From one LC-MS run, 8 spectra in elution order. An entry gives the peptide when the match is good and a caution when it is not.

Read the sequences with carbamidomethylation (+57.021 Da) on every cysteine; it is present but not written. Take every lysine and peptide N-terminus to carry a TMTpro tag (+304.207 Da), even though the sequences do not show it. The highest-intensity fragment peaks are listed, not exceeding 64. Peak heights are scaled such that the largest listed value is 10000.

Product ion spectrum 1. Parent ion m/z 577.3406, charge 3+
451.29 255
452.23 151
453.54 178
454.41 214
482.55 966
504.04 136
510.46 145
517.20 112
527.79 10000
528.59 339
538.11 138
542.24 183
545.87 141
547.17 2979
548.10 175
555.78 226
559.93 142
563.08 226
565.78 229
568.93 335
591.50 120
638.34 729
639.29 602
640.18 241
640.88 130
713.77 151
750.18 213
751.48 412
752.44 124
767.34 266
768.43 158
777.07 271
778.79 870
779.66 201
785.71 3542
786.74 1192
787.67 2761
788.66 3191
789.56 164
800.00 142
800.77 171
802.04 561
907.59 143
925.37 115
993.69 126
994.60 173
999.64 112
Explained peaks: 482.55 = y(6)^2+, 547.17 = y(7)^2+ +E, 638.34 = b(3) +FAD, 767.34 = b(4) +E, 778.79 = b(9)^2+, 787.67 = y(4)-18, 768.43 = b(4) M+1
Match: FADEGTVVKR (99%)

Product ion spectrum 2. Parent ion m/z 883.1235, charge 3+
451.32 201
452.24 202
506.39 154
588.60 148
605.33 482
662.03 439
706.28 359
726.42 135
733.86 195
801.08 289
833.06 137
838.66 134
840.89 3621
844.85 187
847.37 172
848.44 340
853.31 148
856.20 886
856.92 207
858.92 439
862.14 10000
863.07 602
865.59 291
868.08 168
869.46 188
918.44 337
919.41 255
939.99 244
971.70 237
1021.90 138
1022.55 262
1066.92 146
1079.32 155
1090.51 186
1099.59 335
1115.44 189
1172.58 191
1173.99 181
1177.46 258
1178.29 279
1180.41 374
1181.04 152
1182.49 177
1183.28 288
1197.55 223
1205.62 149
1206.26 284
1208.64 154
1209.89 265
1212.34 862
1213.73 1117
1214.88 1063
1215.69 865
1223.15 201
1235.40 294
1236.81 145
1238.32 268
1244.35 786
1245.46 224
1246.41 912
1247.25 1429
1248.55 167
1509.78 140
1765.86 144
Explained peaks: 451.32 = y(1) +K, 662.03 = y(5)^2+, 971.70 = y(10)^2+, 605.33 = b(3) +NSV, 706.28 = b(4) +T, 918.44 = b(6) +PD, 919.41 = b(6) M+1
Match: NSVTPDM[+15.9949]MEEM[+15.9949]YKK (50%) or NSVTPDMM[+15.9949]EEM[+15.9949]YKK (35%) or NSVTPDM[+15.9949]M[+15.9949]EEMYKK (5%)
Same sequence; the site is what is uncertain.

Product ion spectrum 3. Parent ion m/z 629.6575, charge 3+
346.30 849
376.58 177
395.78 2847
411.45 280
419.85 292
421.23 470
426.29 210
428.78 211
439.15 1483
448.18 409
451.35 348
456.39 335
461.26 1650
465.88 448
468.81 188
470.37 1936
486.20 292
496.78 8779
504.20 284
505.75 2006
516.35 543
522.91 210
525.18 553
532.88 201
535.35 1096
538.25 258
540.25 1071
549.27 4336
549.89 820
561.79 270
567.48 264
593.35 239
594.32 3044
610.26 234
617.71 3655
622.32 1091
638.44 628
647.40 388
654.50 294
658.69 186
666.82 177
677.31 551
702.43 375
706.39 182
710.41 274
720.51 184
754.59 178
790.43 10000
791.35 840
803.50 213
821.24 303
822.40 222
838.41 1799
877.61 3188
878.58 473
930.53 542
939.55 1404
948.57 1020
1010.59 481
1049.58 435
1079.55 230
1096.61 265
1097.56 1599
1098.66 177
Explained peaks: 448.18 = y(4), 535.35 = y(5) +S, 622.32 = y(6) +S, 790.43 = y(8) +PA, 395.78 = y(8)^2+, 877.61 = y(9) +S, 439.15 = y(9)^2+, 948.57 = y(10) +A, 1049.58 = y(11) +T, 647.40 = y(13)^2+ +PF, 594.32 = b(3) +SAM, 346.30 = b(4)^2+ +P, 838.41 = b(5) +F, 939.55 = b(6) +T, 470.37 = b(6)^2+, 1010.59 = b(7) +A, 505.75 = b(7)^2+, 1097.56 = b(8) +S, 549.27 = b(8)^2+, 930.53 = y(10)-18, 1079.55 = b(8)-18, 540.25 = b(8)-18^2+, 791.35 = y(8) M+1, 878.58 = y(9) M+1, 1098.66 = b(8) M+1
Match: SAMPFTASPASSTTAR (99%)

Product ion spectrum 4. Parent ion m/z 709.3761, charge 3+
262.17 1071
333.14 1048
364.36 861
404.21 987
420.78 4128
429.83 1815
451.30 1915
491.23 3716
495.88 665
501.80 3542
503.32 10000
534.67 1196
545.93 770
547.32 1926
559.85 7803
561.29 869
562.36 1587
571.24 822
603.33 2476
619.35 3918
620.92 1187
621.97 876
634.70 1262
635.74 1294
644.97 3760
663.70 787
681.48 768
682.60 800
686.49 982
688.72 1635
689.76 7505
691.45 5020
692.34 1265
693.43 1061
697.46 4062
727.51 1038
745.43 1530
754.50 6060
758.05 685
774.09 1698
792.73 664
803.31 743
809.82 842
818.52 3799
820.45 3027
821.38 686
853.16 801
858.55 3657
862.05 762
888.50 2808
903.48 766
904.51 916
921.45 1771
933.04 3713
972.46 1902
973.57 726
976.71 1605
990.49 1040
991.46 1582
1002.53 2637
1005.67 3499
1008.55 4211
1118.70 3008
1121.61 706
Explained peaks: 262.17 = y(2) +SR, 333.14 = y(3) +A, 404.21 = y(4) +A, 491.23 = y(5) +S, 562.36 = y(6) +A, 619.35 = y(7) +G, 820.45 = y(9) +NS, 921.45 = y(10) +T, 1008.55 = y(11) +S, 1121.61 = y(12) +I, 561.29 = y(12)^2+, 691.45 = y(14)^2+ +LF, 547.32 = b(2) +NQ, 745.43 = b(4) +PT, 858.55 = b(5) +L, 1005.67 = b(6) +F, 1118.70 = b(7) +I, 754.50 = b(11)^2+, 818.52 = b(13)^2+ +GA, 862.05 = b(14)^2+ +S, 933.04 = b(16)^2+ +AA, 976.71 = b(17)^2+ +S, 803.31 = y(9)-17, 903.48 = y(10)-18, 990.49 = y(11)-18, 991.46 = y(11)-17, 495.88 = y(11)-18^2+, 727.51 = b(4)-18, 644.97 = b(9)-18^2+, 774.09 = b(12)-18^2+, 853.16 = b(14)-18^2+, 888.50 = b(15)-18^2+, 821.38 = y(9) M+1
Match: NQPTLFISTNSGASAASR (99%)

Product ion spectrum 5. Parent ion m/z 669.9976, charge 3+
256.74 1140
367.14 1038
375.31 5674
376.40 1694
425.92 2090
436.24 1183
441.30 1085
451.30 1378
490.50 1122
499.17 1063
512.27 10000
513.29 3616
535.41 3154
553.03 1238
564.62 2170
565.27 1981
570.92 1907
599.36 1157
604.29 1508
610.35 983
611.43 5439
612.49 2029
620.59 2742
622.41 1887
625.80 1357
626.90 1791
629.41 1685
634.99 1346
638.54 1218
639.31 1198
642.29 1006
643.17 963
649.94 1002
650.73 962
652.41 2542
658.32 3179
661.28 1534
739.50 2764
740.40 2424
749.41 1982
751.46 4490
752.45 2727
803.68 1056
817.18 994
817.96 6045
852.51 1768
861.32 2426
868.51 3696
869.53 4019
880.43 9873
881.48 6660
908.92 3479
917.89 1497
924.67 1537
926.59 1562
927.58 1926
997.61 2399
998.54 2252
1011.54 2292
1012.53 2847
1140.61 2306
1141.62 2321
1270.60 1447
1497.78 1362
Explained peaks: 375.31 = y(3) +SIR, 512.27 = y(4) +H, 256.74 = y(4)^2+, 611.43 = y(5) +V, 739.50 = y(6) +Q, 868.51 = y(7) +E, 997.61 = y(8) +E, 565.27 = y(9)^2+ +M, 629.41 = y(10)^2+ +E, 436.24 = b(1) +M, 535.41 = b(2) +V, 622.41 = b(3) +S, 751.46 = b(4) +E, 880.43 = b(5) +E, 1011.54 = b(6) +M, 1140.61 = b(7) +E, 570.92 = b(7)^2+, 861.32 = b(12)^2+, 917.89 = b(13)^2+ +I, 425.92 = y(7)-18^2+, 490.50 = y(8)-18^2+, 376.40 = y(3) M+1, 513.29 = y(4) M+1, 612.49 = y(5) M+1, 752.45 = b(4) M+1, 881.48 = b(5) M+1
Match: MVSEEMEEQVHSIR (99%)

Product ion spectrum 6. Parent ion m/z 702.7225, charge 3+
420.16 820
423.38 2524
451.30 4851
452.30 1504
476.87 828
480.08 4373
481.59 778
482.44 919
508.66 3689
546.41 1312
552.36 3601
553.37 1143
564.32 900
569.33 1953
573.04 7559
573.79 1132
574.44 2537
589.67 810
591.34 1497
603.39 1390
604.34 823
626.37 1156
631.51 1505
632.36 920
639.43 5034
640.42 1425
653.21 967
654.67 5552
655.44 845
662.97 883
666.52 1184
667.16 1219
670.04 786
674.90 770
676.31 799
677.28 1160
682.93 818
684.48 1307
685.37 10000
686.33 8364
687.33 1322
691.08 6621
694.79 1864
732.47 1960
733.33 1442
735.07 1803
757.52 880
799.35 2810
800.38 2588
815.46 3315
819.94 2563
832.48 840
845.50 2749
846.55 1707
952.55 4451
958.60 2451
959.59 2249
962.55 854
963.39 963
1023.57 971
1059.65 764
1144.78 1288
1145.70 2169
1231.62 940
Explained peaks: 451.30 = y(1) +K, 552.36 = y(2) +T, 639.43 = y(3) +S, 799.35 = y(4) +C, 962.55 = y(5) +Y, 481.59 = y(5)^2+, 631.51 = y(8)^2+ +LGE, 732.47 = b(4), 845.50 = b(5) +I, 958.60 = b(6) +L, 480.08 = b(6)^2+, 508.66 = b(7)^2+ +G, 1144.78 = b(8) +E, 573.04 = b(8)^2+, 654.67 = b(9)^2+ +Y, 546.41 = y(6)^2+ or b(3), 452.30 = y(1) M+1, 553.37 = y(2) M+1, 640.42 = y(3) M+1, 846.55 = b(5) M+1
Match: GALWILGEYCSTK (99%)

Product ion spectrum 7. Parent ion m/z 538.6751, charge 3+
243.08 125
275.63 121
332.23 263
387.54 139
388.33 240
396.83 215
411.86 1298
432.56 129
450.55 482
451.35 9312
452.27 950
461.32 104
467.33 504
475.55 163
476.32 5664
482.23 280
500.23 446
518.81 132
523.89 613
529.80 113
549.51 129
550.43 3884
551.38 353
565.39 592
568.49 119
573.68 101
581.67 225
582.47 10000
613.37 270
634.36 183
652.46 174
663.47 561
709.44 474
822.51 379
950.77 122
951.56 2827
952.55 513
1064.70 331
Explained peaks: 451.35 = y(1) +K, 550.43 = y(2) +V, 663.47 = y(3) +L, 332.23 = y(3)^2+, 396.83 = y(4)^2+ +E, 565.39 = b(2) +FL, 652.46 = b(3) +S, 709.44 = b(4) +G, 822.51 = b(5) +L, 411.86 = b(5)^2+, 951.56 = b(6) +E, 476.32 = b(6)^2+, 1064.70 = b(7) +L, 467.33 = b(6)-18^2+, 523.89 = b(7)-18^2+, 551.38 = y(2) M+1, 952.55 = b(6) M+1
Match: FLSGLELVK (99%)

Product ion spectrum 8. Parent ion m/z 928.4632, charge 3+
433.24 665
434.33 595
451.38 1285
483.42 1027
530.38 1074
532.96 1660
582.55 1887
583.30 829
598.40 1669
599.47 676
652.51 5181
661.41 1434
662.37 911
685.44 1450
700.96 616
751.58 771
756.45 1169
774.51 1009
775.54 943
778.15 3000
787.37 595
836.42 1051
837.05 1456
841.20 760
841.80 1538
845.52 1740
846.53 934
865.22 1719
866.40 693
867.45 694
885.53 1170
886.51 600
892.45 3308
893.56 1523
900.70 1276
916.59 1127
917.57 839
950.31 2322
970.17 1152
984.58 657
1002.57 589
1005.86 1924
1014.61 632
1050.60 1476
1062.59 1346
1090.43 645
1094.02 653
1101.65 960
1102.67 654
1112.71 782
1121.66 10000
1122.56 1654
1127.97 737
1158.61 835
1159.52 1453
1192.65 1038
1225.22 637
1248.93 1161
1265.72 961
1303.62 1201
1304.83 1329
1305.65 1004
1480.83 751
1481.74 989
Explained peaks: 530.38 = y(4), 661.41 = y(5) +M, 774.51 = y(6) +L, 845.52 = y(7) +A, 916.59 = y(8) +A, 1101.65 = y(10) +NA, 1480.83 = y(13) +SEY, 433.24 = b(1) +Q, 892.45 = b(5), 1303.62 = b(9), 652.51 = b(9)^2+, 841.80 = b(12)^2+ +SEY, 970.17 = b(15)^2+ +NAA, 1005.86 = b(16)^2+ +A, 1248.93 = b(20)^2+, 756.45 = y(6)-18, 751.58 = b(11)-18^2+, 846.53 = y(7) M+1, 893.56 = b(5) M+1, 917.57 = y(8) M+1, 1102.67 = y(10) M+1
Match: QGNCQPTNVSEYNAAALMELLR (90%)

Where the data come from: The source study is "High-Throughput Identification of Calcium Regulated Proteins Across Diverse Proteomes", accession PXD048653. The sample under study is from Homo sapiens. Proteome integral solubility alteration (PISA) thermal stability assays were used to find proteins whose thermostability changes with calcium, across human cell lysate, yeast lysate and mouse mitochondria. In these runs, HEK293T lysates treated with EGTA, calcium, magnesium or calcium plus magnesium were heated over a 42-62 °C gradient, and the soluble fractions were TMTpro-multiplexed and fractionated. Sample details: strain: HEK293T; material: cell lysate, soluble fraction after heating; treatment: thermal gradient 42-62 °C (PISA); fraction: 3. Digestion enzyme: trypsin. Which instrument and fragmentation? Orbitrap Eclipse and CID. The fragment scans are low resolution (about ±0.5 m/z).